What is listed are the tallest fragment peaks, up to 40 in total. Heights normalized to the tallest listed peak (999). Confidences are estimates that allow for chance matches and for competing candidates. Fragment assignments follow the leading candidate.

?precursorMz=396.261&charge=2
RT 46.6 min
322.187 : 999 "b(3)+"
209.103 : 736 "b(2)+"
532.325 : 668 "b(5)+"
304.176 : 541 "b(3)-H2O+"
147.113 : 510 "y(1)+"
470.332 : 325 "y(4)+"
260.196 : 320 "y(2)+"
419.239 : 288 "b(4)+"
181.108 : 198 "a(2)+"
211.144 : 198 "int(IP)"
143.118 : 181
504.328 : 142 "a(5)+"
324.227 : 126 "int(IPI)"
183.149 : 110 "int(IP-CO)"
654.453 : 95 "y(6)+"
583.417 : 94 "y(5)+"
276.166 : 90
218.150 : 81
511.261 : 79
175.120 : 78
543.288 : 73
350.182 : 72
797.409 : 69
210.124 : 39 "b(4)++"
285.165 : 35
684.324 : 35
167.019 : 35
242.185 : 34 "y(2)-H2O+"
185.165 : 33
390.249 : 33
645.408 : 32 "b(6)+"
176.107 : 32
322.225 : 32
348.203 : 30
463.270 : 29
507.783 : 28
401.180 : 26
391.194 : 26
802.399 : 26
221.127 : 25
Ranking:
1. HAIPIIK	99%
Modified residues: none
Elemental formula: C38H66N10O8
Calculated monoisotopic mass: 790.5065 Da
Bond coverage: 6 of 6
Measured neutral mass: 790.507 Da
Order not fixed by the main ion series: none

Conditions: Sample organism: Rattus norvegicus. Sample conditions: material: beta cell line (insulinoma cells); extract: anti-FLAG co-immunoprecipitate, on-bead tryptic digest. Enzymatic digestion was performed using trypsin. The mass spectrometer used was Q Exactive, with HCD as the fragmentation method.